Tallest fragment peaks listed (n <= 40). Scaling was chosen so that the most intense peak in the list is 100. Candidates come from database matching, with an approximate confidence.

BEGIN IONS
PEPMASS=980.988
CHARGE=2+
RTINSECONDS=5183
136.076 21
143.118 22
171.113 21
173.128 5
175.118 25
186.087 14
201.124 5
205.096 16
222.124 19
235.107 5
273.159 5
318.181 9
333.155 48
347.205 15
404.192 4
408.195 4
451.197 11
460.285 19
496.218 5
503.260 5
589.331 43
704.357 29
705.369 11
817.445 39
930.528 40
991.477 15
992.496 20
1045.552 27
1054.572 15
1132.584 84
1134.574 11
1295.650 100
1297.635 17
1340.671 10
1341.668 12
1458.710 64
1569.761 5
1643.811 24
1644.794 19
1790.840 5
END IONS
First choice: AVFGQYYSDIIDELTAR
Est. probability: 99%
PTMs: none
Intensity explained: 78%
Cleavages seen: 13 of 16
Protein match: T-complex protein 11-like protein 1 (DPMN_109242, A0A9D4QLZ1)
Neutral mass: 1959.961 Da
Order not shown by the fragments: A1-V2, G4-Q5, T15-A16
Annotated peaks:
175.118: y1 +R
347.205: y3 +TA
460.285: y4 +L
589.331: y5 +E
704.357: y6 +D
817.445: y7 +I
930.528: y8 +I
1045.552: y9 +D
1132.584: y10 +S
1295.650: y11 +Y
1458.710: y12 +Y
1643.811: y14 +GQ
1790.840: y15 +F
171.113: b2 +AV
318.181: b3 +F
503.260: b5 +GQ
1569.761: y13-NH3
143.118: a2
186.087: GQ internal
205.096: FG internal
333.155: FGQ internal
496.218: FGQY internal
136.076: immonium Y

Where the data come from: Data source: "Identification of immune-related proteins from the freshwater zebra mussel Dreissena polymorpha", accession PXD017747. Sample organism: Dreissena polymorpha. The study looks for immune proteins of the zebra mussel Dreissena polymorpha by exposing pooled hemolymph ex vivo for 4 h to the protozoan Cryptosporidium parvum or to RNA poly I:C (a virus mimic), against unexposed controls. Hemocytes and plasma were analysed separately by label-free shotgun proteomics, with five replicates per condition and compartment. The proteins were cleaved with trypsin. Spectra from Q Exactive HF.